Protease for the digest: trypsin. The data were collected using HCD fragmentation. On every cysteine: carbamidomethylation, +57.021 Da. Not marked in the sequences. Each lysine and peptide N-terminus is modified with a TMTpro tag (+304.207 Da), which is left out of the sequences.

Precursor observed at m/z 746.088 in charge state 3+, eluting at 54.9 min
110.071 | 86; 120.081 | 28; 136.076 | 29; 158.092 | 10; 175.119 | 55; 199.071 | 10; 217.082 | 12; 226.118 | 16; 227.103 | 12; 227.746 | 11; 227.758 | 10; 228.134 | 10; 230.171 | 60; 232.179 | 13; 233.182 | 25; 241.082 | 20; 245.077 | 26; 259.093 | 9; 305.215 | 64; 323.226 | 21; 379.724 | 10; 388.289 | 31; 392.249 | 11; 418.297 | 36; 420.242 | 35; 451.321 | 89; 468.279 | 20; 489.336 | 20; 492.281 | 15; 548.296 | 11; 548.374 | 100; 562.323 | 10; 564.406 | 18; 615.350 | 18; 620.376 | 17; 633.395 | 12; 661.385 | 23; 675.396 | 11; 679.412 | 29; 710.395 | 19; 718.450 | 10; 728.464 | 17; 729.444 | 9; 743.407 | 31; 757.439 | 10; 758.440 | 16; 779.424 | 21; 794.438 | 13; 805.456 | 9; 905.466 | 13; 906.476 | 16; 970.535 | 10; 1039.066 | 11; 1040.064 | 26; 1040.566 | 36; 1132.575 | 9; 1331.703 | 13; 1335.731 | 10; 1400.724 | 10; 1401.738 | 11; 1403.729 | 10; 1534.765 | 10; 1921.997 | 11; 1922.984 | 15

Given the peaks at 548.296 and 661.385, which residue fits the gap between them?
A gap of 113.089 fits leucine or isoleucine (L/I), residue mass 113.084.

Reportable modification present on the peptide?
No reportable modification.

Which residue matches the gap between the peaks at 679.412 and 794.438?
The gap amounts to 115.026; the matching residue is aspartate (D) at residue mass 115.027.

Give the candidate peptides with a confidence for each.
{"DAGLSFKDDMPK": "very strong"}

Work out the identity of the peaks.
y1 = 451.321; y2 = 548.374; y3 = 679.412; y4 = 794.438; b1 = 420.242; b3 = 548.296; b4 = 661.385; b9 2+ = 779.424; a1 = 392.249; imm F = 120.081; whole tag = 305.215

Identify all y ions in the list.
y1, y2, y3 and y4.

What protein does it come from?
Pre-mRNA-splicing factor RBM22 (RBM22, Q9NW64), residues 98 to 109.

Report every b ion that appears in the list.
b1, b3, b4 and b9.

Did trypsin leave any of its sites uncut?
The number of missed sites is 1: after K7.